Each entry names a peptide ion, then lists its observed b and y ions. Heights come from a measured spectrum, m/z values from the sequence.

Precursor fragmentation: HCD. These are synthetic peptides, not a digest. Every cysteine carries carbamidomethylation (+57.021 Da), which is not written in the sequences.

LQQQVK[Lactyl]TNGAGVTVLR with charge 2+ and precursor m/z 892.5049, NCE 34
175.119 100 y1
242.150 41 b2
288.203 21 y2
370.208 16 b3
488.319 20 y4
644.409 28 y6
772.468 34 y8
886.510 35 y9
987.558 68 y10
1187.674 93 y11
1286.743 55 y12
1414.801 21 y13
1542.860 19 y14

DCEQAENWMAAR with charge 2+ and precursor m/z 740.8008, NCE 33
175.119 39 y1
246.156 17 y2
276.065 54 b2
317.193 36 y3
405.107 21 b3
448.234 33 y4
533.166 6 b4
604.203 7 b5
634.313 27 y5
748.356 50 y6
877.398 69 y7
948.436 100 y8
1076.494 47 y9
1205.537 47 y10

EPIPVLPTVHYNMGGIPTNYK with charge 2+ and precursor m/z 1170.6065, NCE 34
147.113 9 y1
227.103 20 b2
310.176 13 y2
340.187 13 b3
424.219 18 y3
437.239 7 b4
525.267 8 y4
536.308 7 b5
622.320 100 y5
649.392 6 b6
792.425 4 y7
846.414 17 y15++
849.446 14 y8
980.487 8 y9
1001.017 10 y18++
1094.530 14 y10
1257.593 14 y11
1394.652 17 y12
1594.768 4 y14
1691.821 30 y15
1718.893 4 b16
1804.905 5 y16

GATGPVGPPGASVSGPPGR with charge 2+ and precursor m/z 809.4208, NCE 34
129.066 1 b2
175.119 24 y1
287.135 2 b4
384.188 28 b5
483.256 24 b6
570.299 6 y6
862.442 21 b11
949.474 100 b12
1048.542 32 b13

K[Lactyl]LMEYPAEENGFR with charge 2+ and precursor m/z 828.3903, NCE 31
175.119 14 y1
314.207 37 b2
322.187 1 y2
379.209 2 y3
445.248 24 b3
460.217 4 y8++
493.252 12 y4
541.749 2 y9++
574.291 10 b4
622.294 10 y5
737.354 2 b5
751.337 9 y6
822.374 6 y7
834.407 2 b6
919.427 100 y8
1082.490 32 y9
1211.533 23 y10
1342.573 30 y11
1455.657 5 y12

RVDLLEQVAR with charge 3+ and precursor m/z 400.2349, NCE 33
175.119 59 y1
246.156 25 y2
256.177 2 b2
345.224 28 y3
371.204 100 b3
473.283 33 y4
484.288 77 b4
597.372 29 b5
602.326 33 y5
715.410 2 y6
726.414 9 b6
854.473 1 b7

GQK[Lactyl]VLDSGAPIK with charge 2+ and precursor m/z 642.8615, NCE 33
147.113 20 y1
186.087 27 b2
260.197 8 y2
357.250 71 y3
386.203 89 b3
428.287 7 y4
485.272 8 b4
485.308 9 y5
550.322 5 y10++
572.340 35 y6
687.367 39 y7
800.451 100 y8
899.520 78 y9
1099.636 46 y10

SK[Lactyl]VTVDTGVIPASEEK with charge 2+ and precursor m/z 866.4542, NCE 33
147.113 7 y1
276.155 3 y2
288.155 65 b2
387.224 22 b3
488.271 6 b4
492.230 8 y4
563.267 4 y5
573.288 7 y11++
587.340 1 b5
660.320 100 y6
702.367 1 b6
773.404 15 y7
803.415 2 b7
860.436 1 b8
872.472 3 y8
929.494 11 y9
1030.542 12 y10
1145.568 22 y11
1244.637 10 y12
1345.685 17 y13
1444.753 7 y14

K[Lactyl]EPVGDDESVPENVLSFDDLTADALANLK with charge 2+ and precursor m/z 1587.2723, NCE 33
147.113 14 y1
260.197 28 y2
330.166 100 b2
374.240 41 y3
427.219 46 b3
445.277 78 y4
526.287 42 b4
558.361 29 y5
629.398 70 y6
698.336 15 b6
744.425 46 y7
815.462 29 y8
916.510 51 y9
942.405 30 b8
1029.437 26 b9
1029.594 47 y10
1128.505 47 b10
1129.521 31 b20++
1144.621 29 y11
1259.648 30 y12
1406.716 18 y13
1493.748 61 y14
1606.832 29 y15